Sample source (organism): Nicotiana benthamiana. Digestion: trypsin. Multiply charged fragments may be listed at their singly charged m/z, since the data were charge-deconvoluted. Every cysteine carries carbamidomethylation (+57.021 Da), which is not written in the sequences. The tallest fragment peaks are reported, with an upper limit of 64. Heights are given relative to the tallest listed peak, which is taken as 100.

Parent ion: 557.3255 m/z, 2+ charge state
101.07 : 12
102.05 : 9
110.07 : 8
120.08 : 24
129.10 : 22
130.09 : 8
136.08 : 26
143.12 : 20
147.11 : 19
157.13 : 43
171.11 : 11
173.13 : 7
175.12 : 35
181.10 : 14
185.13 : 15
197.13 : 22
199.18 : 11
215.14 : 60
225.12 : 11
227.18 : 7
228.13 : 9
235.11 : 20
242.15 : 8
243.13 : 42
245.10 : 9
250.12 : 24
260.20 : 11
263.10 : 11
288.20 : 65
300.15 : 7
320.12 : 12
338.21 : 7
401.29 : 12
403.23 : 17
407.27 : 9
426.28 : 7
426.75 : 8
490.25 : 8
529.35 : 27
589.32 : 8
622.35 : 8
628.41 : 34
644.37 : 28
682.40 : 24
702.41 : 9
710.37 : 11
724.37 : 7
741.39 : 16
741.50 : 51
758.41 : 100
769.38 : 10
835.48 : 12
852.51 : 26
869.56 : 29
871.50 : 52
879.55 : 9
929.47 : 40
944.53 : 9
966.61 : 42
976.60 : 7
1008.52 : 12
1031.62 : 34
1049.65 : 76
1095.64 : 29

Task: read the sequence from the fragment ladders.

The precursor appears at m/z 557.3255 with charge 2+; its neutral mass is 1112.636 Da.

Start at 19.018 (water plus a proton) and follow the y series from the C-terminus:
y1 175.12: +156.10 = R
y2 288.20: +113.08 = L/I
y3 401.29: +113.09 = L/I
y4 529.35: +128.06 = Q
y5 628.41: +99.06 = V
y6 741.50: +113.09 = L/I
y7 869.56: +128.06 = Q
y8 966.61: +97.05 = P
From the last y ion up to MH+: 147.03 = M(+15.99)

The peptide in the match is M[Oxidation]PQLVQIIR, at 1112.638 Da by calculation. Note that the steps do not separate L from I.

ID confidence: almost certain
Fragment matches:
175.12: y1
288.20: y2
401.29: y3
529.35: y4
628.41: y5
741.50: y6
869.56: y7
966.61: y8
245.10: b2
181.10: b2-CH4SO
101.07: immonium Q